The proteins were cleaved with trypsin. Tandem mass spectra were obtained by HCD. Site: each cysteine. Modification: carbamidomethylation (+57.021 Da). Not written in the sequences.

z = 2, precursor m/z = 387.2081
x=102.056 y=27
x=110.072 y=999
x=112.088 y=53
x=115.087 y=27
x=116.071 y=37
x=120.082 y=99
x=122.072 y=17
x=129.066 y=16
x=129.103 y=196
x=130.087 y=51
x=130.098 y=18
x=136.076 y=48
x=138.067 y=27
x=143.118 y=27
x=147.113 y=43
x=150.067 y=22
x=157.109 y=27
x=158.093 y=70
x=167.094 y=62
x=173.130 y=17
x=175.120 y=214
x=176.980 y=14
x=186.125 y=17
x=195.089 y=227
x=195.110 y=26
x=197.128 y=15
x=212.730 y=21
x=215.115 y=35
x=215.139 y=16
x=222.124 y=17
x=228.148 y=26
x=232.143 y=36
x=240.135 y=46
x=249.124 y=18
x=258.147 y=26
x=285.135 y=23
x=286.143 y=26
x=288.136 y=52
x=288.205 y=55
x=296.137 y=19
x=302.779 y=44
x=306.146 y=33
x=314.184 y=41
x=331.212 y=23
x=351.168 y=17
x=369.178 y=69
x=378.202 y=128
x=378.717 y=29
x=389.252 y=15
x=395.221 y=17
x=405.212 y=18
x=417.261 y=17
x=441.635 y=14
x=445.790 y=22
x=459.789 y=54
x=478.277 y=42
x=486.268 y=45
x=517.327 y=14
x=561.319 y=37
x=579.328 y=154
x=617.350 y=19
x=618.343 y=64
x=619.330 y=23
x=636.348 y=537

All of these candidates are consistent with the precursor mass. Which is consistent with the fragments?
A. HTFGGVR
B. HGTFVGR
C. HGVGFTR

Answer: B, HGTFVGR. Series b and y, matched ions: 3 for A, 8 for B and 4 for C.

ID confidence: confident
Matched peaks: 175.120 y1, 232.143 y2, 331.212 y3, 478.277 y4, 579.328 y5, 636.348 y6, 195.089 b2, 296.137 b3, 157.109 y1-H2O, 158.093 y1-NH3, 215.115 y2-NH3, 314.184 y3-NH3, 561.319 y5-H2O, 618.343 y6-H2O, 619.330 y6-NH3, 167.094 a2, 378.202 parent-H2O^2, 249.124 internal TF, 288.136 internal GTF-H2O, 306.146 internal GTF, 405.212 internal GTFV, 110.072 H immonium, 112.088 R-NH3 immonium, 120.082 F immonium